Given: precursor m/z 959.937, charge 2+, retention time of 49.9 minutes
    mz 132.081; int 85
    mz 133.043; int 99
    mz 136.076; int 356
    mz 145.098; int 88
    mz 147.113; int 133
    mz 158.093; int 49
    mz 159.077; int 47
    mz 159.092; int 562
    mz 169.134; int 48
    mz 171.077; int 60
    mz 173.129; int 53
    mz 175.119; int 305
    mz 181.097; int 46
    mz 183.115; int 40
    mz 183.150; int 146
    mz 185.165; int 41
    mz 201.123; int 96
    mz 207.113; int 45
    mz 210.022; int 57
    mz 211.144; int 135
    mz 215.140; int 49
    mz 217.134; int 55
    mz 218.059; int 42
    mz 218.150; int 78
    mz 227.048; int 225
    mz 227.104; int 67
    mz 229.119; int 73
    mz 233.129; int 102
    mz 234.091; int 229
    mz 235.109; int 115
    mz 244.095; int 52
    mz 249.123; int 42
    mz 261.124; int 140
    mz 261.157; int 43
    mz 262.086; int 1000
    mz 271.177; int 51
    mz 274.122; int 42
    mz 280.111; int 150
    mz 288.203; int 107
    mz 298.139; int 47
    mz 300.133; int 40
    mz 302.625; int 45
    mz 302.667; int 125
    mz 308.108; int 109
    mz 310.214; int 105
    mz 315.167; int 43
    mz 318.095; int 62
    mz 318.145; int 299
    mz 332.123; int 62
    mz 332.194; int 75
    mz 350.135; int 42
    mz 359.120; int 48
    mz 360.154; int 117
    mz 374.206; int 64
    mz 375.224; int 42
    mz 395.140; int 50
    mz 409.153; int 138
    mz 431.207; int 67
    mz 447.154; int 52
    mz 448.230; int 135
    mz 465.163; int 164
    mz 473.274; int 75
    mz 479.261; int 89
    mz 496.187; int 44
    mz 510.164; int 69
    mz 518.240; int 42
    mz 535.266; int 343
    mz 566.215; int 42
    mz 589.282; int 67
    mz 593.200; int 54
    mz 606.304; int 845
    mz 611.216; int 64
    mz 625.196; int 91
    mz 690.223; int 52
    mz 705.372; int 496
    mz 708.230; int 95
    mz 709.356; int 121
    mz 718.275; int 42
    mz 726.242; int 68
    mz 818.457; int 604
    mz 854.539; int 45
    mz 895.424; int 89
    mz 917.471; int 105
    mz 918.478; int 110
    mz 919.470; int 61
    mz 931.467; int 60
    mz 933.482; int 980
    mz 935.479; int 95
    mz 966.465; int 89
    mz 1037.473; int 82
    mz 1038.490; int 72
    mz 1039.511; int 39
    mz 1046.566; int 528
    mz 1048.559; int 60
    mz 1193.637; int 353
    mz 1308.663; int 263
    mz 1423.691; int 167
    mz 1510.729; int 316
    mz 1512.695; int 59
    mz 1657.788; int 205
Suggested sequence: TC(cam)FSDDFIDLVASC(cam)LR
Assignment confidence: high, 99%
Calculated monoisotopic mass: 1917.8601 Da
Backbone bonds with an ion: 14 of 15
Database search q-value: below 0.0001
Neutral mass: 1917.859 Da
Explained peaks: 262.09 = b2; 933.48 = y8; 606.30 = y5; 818.46 = y7; 1046.57 = y9; 705.37 = y6; 1193.64 = y10; 535.27 = y4; 1510.73 = y13; 175.12 = y1; 1308.66 = y11; 234.09 = a2; 1657.79 = y14; 1423.69 = y12; 465.16 = FSDD internal; 280.11 = C(cam)F-CO internal; 409.15 = b3; 448.23 = y3; 235.11 = FS internal; 308.11 = C(cam)F internal; 288.20 = y2; 133.04 = Imm-C(cam); 201.12 = ID-CO internal; 708.23 = b6-H2O; 229.12 = ID internal; 510.16 = C(cam)FSD internal; 726.24 = b6; 431.21 = y3-NH3; 589.28 = y5-NH3; 611.22 = b5; 318.10 = SDD internal; 332.12 = FSD-H2O internal; 593.20 = b5-H2O; 271.18 = y2-NH3; 395.14 = C(cam)FS internal; 158.09 = y1-NH3; 159.08 = AS internal; 207.11 = FS-CO internal; 496.19 = b4; 518.24 = y4-NH3; 350.14 = FSD internal; 274.12 = C(cam)L internal

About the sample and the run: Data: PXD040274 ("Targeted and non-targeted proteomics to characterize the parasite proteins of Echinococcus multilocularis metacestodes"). The sample originates from Echinococcus multilocularis. Conditions of this sample: material: metacestode vesicle tissue; method: nanoLC C18, Q Exactive, data-dependent label-free. The protease here was trypsin. Fragmentation used: HCD.